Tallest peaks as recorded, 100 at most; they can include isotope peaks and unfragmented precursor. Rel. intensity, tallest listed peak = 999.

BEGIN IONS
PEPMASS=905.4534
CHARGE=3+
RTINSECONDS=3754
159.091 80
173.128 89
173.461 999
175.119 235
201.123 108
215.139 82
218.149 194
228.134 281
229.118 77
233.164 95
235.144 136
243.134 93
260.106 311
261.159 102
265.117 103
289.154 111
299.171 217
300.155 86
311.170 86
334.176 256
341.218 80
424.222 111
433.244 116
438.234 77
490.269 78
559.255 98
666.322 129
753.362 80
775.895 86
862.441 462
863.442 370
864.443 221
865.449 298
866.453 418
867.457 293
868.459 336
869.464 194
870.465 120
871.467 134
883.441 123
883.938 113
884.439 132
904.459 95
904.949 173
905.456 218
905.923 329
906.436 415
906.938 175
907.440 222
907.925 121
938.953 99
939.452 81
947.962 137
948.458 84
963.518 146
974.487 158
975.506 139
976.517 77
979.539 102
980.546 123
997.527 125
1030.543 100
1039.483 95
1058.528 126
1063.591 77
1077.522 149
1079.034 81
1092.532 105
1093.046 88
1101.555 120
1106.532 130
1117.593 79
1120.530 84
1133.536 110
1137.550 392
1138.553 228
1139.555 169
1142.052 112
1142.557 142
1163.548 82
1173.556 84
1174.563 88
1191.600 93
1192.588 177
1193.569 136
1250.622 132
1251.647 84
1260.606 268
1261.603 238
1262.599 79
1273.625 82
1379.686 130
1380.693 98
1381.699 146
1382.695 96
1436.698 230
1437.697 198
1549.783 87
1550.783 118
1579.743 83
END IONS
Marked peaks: 218.15 = y(2) | 1550.78 = y(14) | 775.90 = y(14)^2+ | 883.44 = y(16)^2+ | 1077.52 = y(19)^2+ | 334.18 = b(3) | 433.24 = b(4) | 1142.05 = b(20)^2+ | 1191.60 = b(21)^2+ | 201.12 = y(2)-NH3 | 938.95 = y(17)-NH3^2+ | 1133.54 = b(20)-NH3^2+ | 905.46 = precursor^3+ | 883.94 = y(16)^2+ isotope | 884.44 = y(16)^2+ 2nd isotope | 939.45 = y(17)-NH3^2+ isotope | 1142.56 = b(20)^2+ isotope
Peptide call: VAYVQM[Oxidation]LQSQGLLHDTYVYGVDAK
Est. probability: 90%
Other candidates: none
Mods: oxidation on M6; Monoisotopic mass: 2713.3422 Da; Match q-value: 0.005; Observed mass: 2713.338 Da; Stretches of unproven order: V1-Y3, M6-Q8, S9-Q10, G11-G20, A23-K24

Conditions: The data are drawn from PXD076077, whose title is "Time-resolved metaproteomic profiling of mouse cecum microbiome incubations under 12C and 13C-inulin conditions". Mouse cecal microbial communities were incubated anaerobically in diluted medium with inulin, either unlabeled or uniformly 13C-labeled, to trace substrate assimilation into proteins by proteomic stable isotope probing. Samples were taken over a 24-hour time course (0–24 h) with biological replicates and analysed by label-free metaproteomics. Enzymatic digestion was performed using trypsin. Instrument used: Orbitrap Fusion. Fragmentation used: HCD.